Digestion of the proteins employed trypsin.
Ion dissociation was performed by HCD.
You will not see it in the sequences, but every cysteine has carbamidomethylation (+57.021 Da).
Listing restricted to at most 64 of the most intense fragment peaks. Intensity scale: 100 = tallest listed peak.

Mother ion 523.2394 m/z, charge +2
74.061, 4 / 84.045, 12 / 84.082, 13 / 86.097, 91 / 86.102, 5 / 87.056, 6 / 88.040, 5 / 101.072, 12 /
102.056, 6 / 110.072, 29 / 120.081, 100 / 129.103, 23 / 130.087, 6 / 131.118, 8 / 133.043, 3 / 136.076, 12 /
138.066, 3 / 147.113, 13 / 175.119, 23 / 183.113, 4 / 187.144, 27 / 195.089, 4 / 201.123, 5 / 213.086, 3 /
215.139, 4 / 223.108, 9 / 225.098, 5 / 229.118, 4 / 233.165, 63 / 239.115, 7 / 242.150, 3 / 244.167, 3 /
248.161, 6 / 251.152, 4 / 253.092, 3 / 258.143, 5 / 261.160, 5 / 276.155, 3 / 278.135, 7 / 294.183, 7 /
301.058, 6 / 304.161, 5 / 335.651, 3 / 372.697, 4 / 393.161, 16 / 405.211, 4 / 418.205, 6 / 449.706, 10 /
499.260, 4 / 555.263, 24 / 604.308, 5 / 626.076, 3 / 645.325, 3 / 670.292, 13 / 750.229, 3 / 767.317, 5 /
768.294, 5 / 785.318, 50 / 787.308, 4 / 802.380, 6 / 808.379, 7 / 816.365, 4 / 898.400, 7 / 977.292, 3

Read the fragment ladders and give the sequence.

In neutral form, the 2+ precursor at m/z 523.2394 has a mass of 1044.464 Da.

y ions: C-terminus first, starting mass water plus a proton (19.018):
y1 175.119: +156.101 = R
y2 304.161: +129.042 = E
y3 418.205: +114.044 = N
y4 555.263: +137.058 = H
y5 670.292: +115.029 = D
y6 785.318: +115.026 = D
y7 898.400: +113.082 = L/I
Last y -> MH+ (whole peptide): 147.07 = F

matched_peptide = FIDDHNER; calculated_mass = 1044.462 Da. The masses do not tell L from I, so that choice is not read from the ladders.

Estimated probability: 0.99
Marked peaks: 84.045 immonium E-18; 86.097 immonium L/I; 87.056 immonium N; 88.040 immonium D; 102.056 immonium E; 110.072 immonium H; 120.081 immonium F; 175.119 y1; 201.123 internal-ID-28; 225.098 internal-DH-28; 229.118 internal-ID; 233.165 a2; 253.092 internal-DH; 261.160 b2; 278.135 y4(2+); 304.161 y2; 335.651 y5(2+); 393.161 y6(2+); 418.205 y3; 449.706 y7(2+); 555.263 y4; 670.292 y5; 768.294 y6-17; 785.318 y6; 898.400 y7